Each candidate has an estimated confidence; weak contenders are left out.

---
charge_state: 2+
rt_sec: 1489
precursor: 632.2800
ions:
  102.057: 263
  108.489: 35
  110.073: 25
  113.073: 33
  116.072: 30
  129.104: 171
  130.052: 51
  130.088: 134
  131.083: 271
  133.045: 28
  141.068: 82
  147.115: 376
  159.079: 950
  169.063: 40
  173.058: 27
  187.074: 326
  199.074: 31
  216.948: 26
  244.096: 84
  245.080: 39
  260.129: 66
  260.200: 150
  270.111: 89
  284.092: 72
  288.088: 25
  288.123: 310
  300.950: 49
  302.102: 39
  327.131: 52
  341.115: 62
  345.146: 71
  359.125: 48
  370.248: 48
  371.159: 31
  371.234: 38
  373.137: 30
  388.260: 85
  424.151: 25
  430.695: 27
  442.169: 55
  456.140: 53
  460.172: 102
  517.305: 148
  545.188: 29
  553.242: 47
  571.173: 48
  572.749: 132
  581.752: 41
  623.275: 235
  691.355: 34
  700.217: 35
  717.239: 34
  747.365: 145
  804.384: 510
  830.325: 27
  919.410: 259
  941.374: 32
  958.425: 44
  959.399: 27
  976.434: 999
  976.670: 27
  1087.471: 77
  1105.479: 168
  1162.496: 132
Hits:
  TGEGDGDDEQIK: 99%
Modified residues: none
Monoisotopic mass: 1262.5263 Da
Precursor mass error: +15.2 ppm
Backbone bonds with an ion: 10 of 11
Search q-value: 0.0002
Protein: TerD family protein (RAK27_13135, A0AAW9K4D5)
Taxon: Carnobacterium maltaromaticum
Precursor neutral mass: 1262.545 Da
Matched peaks:
imm(E) 102.057
y1-H2O 129.104
y1-NH3 130.088
a2 131.083
b2-H2O 141.068
y1 147.115
b2 159.079
int(GE-H2O) 169.063
int(GD) 173.058
int(GE) 187.074
int(GEG) 244.096
int(DE) 245.080
a3 260.129
y2 260.200
b3-H2O 270.111
int(EGD-H2O) 284.092
int(DGD) 288.088
b3 288.123
int(EGD) 302.102
b4-H2O 327.131
b4 345.146
int(GEGD) 359.125
y3-H2O 370.248
y3-NH3 371.234
int(DEQ) 373.137
y3 388.260
b5 460.172
y4 517.305
y10²⁺ 553.242
y11-H2O²⁺ 572.749
y11²⁺ 581.752
precursor-H2O²⁺ 623.275
y6 747.365
y7 804.384
y8 919.410
y9-H2O 958.425
y9-NH3 959.399
y9 976.434
y10-H2O 1087.471
y10 1105.479
y11 1162.496

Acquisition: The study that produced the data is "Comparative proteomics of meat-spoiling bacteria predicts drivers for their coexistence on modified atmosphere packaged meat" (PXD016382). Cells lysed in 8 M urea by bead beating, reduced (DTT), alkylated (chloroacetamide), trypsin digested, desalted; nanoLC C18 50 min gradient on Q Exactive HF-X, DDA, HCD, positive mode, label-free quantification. Enzyme used for proteolysis: trypsin. Fragmentation by HCD; spectra measured on Q Exactive HF-X.